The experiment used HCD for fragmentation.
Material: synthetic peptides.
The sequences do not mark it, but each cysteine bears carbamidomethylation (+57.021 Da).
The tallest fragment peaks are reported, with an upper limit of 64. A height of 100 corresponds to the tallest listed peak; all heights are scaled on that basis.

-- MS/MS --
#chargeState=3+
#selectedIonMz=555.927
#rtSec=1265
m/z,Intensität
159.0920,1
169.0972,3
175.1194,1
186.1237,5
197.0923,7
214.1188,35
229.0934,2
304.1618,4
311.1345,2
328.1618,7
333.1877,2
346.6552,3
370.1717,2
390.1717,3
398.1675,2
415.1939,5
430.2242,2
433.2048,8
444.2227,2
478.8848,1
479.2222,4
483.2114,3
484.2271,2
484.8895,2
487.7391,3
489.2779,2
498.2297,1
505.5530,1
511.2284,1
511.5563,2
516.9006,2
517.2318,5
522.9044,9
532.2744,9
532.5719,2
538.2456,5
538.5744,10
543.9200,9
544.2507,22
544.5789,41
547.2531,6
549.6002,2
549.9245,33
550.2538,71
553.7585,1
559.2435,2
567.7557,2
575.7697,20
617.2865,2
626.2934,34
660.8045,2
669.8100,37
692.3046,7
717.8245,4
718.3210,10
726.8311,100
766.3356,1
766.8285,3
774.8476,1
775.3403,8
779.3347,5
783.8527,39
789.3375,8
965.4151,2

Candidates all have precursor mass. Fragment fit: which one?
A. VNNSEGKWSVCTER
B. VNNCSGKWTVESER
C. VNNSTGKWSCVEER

Final answer: C, VNNSTGKWSCVEER.

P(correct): 0.99
Explained peaks: y1 (175.1194); y2 (304.1618); y3 (433.2048); y4 (532.2744); y5 (692.3046); y5++ (346.6552); y6 (779.3347); y6++ (390.1717); y7 (965.4151); y7++ (483.2114); y8++ (547.2531); y9++ (575.7697); y10++ (626.2934); y11++ (669.8100); y12++ (726.8311); y12+++ (484.8895); y13++ (783.8527); y13+++ (522.9044); b2 (214.1188); b3 (328.1618); b4 (415.1939); b8++ (444.2227); b9++ (487.7391); b10++ (567.7557); b11++ (617.2865); y11-H2O++ (660.8045); y12-H2O++ (717.8245); y12-NH3++ (718.3210); y13-H2O++ (774.8476); y13-NH3++ (775.3403); b2-NH3 (197.0923); b3-NH3 (311.1345); b4-NH3 (398.1675); b5-H2O (498.2297); b9-NH3++ (479.2222); b10-NH3++ (559.2435); a2 (186.1237); parent-H2O+++ (549.9245); parent-NH3+++ (550.2538); internal-NN (229.0934); imm. W (159.0920)